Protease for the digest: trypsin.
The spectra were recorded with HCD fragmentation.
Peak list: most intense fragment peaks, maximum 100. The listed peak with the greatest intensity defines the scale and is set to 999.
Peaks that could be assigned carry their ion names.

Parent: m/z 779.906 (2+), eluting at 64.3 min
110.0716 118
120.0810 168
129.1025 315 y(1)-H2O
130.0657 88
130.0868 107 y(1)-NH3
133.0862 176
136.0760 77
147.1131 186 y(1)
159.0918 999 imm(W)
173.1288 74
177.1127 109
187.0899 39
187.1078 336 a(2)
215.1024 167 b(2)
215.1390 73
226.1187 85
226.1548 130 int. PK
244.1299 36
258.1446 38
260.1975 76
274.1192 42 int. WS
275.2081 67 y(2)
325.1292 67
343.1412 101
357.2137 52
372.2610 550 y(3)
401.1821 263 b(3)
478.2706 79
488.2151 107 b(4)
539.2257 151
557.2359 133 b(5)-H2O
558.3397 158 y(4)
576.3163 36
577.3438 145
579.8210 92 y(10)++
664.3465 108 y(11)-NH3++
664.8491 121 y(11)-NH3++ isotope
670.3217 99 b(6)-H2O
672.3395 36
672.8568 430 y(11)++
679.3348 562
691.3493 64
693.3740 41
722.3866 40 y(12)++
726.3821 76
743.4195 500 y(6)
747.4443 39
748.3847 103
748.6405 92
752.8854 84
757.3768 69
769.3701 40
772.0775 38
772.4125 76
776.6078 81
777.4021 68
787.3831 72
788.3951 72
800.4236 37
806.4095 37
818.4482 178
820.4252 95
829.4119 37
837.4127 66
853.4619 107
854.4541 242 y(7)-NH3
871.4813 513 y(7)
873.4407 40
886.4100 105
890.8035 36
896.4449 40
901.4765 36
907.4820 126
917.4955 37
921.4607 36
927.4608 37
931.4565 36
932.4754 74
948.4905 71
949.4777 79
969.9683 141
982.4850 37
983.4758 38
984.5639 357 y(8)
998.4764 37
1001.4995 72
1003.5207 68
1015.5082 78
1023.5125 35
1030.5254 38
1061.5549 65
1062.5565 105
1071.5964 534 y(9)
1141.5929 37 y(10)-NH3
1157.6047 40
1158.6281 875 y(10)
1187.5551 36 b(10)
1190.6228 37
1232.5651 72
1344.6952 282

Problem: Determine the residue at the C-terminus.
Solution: Lysine (K).

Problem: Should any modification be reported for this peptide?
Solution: No, nothing to report.

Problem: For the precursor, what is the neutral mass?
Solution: 1557.797 Da, from (m/z − 1.00728) × 2.

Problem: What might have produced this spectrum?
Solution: DVWSSIQGQWPKK (confidence 99%)